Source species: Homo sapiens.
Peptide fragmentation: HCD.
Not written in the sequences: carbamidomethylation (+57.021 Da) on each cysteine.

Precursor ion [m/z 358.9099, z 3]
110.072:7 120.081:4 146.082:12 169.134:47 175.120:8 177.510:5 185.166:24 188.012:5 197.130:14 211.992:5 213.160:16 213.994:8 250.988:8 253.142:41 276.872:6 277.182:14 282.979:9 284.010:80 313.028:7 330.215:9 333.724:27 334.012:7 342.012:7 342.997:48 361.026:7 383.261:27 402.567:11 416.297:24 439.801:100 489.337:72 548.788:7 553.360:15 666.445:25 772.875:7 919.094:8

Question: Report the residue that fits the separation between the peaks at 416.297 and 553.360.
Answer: The gap comes to 137.063. The residue that fits is histidine (H), residue mass 137.059.

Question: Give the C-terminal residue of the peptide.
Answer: Arginine, R.

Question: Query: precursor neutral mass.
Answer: That works out to 1073.708 Da: (m/z − 1.00728) × 3.

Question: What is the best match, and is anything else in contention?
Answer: PVLVLHLKR (prob. 0.99)

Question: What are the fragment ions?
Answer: 110.072 (H immonium), 169.134 (a2), 175.120 (y1), 185.166 (internal VL-CO), 197.130 (b2), 213.160 (internal VL), 277.182 (y4²⁺), 330.215 (b6²⁺), 333.724 (y5²⁺), 383.261 (y6²⁺), 416.297 (y3), 439.801 (y7²⁺), 489.337 (y8²⁺), 553.360 (y4), 666.445 (y5)